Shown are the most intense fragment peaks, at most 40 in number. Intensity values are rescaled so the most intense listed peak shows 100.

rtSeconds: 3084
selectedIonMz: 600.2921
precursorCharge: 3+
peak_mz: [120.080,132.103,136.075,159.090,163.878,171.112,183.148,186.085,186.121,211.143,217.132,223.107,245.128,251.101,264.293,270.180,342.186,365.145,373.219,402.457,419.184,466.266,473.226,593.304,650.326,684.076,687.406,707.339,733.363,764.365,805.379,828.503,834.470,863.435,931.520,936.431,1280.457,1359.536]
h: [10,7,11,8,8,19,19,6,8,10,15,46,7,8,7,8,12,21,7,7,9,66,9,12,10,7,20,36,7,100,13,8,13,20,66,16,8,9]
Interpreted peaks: 373.22: y(3) | 593.30: y(5) | 650.33: y(6) | 707.34: y(7) | 764.37: y(8) | 863.44: y(9) | 251.10: b(2) | 365.15: b(3) | 805.38: b(7) | 936.43: b(8) | 223.11: a(2) | 183.15: internal-PL-CO | 211.14: internal-PL | 342.19: internal-PLM | 473.23: internal-PLMM | 136.08: Y immonium
Matches: {"SYNVPLMMVGGGGYTPR": "near certain, 99%"}
Modified residues: none; Elemental formula: C79H123N21O23S2; Calculated mass: 1797.8542 Da; Mass error: +0.1 ppm; Matched intensity: 52%; Backbone bonds with an ion: 9 of 16; Source protein: Histone deacetylase 1 (hda-1, O17695); Position in protein: 294-310; Residues the ladder does not order: S1-Y2, V4-M7, G13-Y14, T15-R17

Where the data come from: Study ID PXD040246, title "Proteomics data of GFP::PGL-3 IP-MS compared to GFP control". Sample from Caenorhabditis elegans. Proteolytic enzyme: trypsin. MS/MS on Orbitrap Exploris 480, fragmentation by HCD.